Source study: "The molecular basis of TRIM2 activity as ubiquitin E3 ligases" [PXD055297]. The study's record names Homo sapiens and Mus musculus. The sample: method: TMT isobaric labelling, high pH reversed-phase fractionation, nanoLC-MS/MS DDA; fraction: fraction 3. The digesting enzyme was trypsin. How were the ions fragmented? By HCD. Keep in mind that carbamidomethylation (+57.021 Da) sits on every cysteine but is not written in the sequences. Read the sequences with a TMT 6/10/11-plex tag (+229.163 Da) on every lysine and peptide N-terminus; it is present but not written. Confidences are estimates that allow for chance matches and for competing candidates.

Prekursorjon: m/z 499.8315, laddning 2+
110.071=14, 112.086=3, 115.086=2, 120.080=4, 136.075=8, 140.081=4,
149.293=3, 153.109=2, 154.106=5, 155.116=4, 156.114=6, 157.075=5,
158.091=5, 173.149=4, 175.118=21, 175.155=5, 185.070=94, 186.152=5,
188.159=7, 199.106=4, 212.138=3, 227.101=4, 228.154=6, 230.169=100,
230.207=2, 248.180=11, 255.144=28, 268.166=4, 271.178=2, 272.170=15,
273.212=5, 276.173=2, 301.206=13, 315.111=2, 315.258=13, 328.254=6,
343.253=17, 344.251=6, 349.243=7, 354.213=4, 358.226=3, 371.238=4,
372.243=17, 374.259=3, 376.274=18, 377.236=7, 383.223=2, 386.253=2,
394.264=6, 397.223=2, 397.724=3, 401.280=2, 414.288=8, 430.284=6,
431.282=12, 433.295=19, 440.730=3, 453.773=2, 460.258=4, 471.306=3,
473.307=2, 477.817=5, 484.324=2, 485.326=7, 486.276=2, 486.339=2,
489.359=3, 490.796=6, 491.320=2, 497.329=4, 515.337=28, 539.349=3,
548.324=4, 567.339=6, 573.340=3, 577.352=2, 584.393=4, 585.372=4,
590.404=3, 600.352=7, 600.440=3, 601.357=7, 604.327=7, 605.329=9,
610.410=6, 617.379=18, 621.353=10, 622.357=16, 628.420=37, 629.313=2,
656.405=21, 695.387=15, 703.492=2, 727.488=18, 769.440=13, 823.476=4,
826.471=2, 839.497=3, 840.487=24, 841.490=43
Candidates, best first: {"IATIVPR": "99%"}
Mass error: -0.3 ppm; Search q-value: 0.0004; Precursor neutral mass: 997.648 Da; Order not fixed by the main ion series: none
Ions assigned: imm R-NH3 = 112.086, y1-NH3 = 158.091, y1 = 175.118, cleaved tag = 230.169, y2-NH3 = 255.144, y2 = 272.170, a1 = 315.258, b1 = 343.253, y3-NH3 = 354.213, y3 = 371.238, b2 = 414.288, y4 = 484.324, precursor-NH3^2 = 491.320, b3-H2O = 497.329, b3 = 515.337, y5 = 585.372, b4-H2O = 610.410, b4 = 628.420, y6 = 656.405, b5 = 727.488